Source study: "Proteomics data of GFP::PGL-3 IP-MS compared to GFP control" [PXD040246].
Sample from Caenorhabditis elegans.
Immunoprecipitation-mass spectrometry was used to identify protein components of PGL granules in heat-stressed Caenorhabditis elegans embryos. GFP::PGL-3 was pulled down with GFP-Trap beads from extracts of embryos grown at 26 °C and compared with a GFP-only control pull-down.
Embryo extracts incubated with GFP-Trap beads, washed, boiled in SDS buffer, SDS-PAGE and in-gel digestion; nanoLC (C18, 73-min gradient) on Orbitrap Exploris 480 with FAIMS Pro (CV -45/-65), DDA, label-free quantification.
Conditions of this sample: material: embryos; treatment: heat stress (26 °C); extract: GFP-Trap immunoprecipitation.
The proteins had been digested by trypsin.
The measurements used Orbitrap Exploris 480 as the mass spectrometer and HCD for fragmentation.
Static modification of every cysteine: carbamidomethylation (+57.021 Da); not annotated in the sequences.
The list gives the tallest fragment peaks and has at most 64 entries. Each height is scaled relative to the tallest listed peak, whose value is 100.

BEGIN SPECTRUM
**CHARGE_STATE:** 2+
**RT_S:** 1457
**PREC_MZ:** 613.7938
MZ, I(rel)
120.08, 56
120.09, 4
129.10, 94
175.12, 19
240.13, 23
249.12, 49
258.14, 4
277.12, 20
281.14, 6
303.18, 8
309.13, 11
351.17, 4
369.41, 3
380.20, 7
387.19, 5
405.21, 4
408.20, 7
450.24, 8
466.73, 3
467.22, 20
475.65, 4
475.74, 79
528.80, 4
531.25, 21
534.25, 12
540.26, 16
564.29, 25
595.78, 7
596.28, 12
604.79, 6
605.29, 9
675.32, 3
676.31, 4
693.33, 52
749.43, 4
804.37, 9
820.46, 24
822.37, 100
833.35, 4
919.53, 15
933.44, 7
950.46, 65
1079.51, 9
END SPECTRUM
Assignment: FEKEENFQR
Confidence in the match: very strong
Mods: none | Elemental formula: C54H79N15O18 | Calculated monoisotopic mass: 1225.5728 Da | Precursor error: +0.2 ppm | Matched intensity: 75% | Bonds covered: 8 of 8 | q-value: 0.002 | Protein: Vitellogenin-6 (vit-6, P18948) | Protein positions: 1521-1529 | Organism: Caenorhabditis elegans | Precursor neutral mass: 1225.573 Da | Order not fixed by the main ion series: none
Peak labels: immonium F = 120.08; y1 = 175.12; int. EK-H2O = 240.13; a2 = 249.12; int. EK = 258.14; b2 = 277.12; y2 = 303.18; b3 = 405.21; y3 = 450.24; y7-H2O++ = 466.73; y7-NH3++ = 467.22; y7++ = 475.74; y8-H2O++ = 531.25; b4 = 534.25; y8++ = 540.26; y4 = 564.29; precursor-H2O++ = 604.79; precursor-H2O++ isotope = 605.29; y5-H2O = 675.32; y5-NH3 = 676.31; y5 = 693.33; y6-H2O = 804.37; y6 = 822.37; y7-NH3 = 933.44; y7 = 950.46; y8 = 1079.51